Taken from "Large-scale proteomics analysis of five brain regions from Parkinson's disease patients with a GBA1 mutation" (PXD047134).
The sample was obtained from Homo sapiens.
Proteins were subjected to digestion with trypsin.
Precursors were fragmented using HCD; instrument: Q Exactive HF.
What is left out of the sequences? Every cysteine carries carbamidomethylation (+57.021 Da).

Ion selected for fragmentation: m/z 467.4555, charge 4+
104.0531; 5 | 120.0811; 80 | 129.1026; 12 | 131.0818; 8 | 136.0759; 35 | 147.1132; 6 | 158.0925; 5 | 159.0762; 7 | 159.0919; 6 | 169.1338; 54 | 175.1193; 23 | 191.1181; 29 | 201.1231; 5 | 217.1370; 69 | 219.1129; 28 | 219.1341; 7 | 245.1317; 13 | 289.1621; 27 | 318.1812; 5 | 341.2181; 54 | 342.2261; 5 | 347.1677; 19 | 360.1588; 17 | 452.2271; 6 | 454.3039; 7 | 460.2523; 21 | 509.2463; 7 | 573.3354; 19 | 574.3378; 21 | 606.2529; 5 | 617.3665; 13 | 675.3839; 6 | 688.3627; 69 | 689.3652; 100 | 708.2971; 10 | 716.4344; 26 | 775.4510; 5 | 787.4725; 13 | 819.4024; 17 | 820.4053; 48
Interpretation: FSWGAEGQRPGFGYGGR with a calcium ion in place of two protons (+37.947 Da); the site is not settled
Confidence in the match: 40%
Annotation:
120.0811	imm F
136.0759	imm Y
158.0925	y1-17
159.0919	imm W
175.1193	y1
289.1621	y3
452.2271	y4
509.2463	y5
606.2529	b11^2
708.2971	b13^2